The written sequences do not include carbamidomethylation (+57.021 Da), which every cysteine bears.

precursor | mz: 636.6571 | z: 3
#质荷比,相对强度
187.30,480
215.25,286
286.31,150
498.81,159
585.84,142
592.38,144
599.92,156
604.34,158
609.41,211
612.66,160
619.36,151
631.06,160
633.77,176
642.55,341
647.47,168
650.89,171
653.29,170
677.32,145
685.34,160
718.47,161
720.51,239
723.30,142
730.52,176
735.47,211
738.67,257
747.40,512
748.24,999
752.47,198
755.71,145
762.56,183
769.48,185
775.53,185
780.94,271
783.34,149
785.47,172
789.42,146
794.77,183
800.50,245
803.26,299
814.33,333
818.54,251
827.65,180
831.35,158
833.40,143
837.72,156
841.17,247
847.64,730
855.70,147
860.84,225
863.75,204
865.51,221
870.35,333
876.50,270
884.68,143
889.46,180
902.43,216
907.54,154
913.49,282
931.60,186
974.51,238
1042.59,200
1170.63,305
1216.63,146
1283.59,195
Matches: {"DVAEPLLQEHQQIEMK": "very strong"}
Modifications: none; Molecular formula: C82H134N22O28S; Backbone bonds with an ion: 7 of 15; Measured neutral mass: 1906.949 Da; Order not fixed by the main ion series: D1-V2, P5-L6, H10-K16
Fragment matches: 913.49 is y7, 1042.59 is y8, 1170.63 is y9, 585.84 is y9²⁺, 1283.59 is y10, 642.55 is y10²⁺, 747.40 is y12²⁺, 847.64 is y14²⁺, 215.25 is b2, 286.31 is b3, 720.51 is b7-H2O, 187.30 is a2, 738.67 is b7 or y12-H2O²⁺

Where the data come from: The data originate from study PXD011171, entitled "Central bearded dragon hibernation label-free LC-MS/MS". Species sampled: Pogona vitticeps. enzyme=trypsin. The spectra were recorded on Orbitrap Fusion Lumos. Fragment tolerance: 0.5 m/z.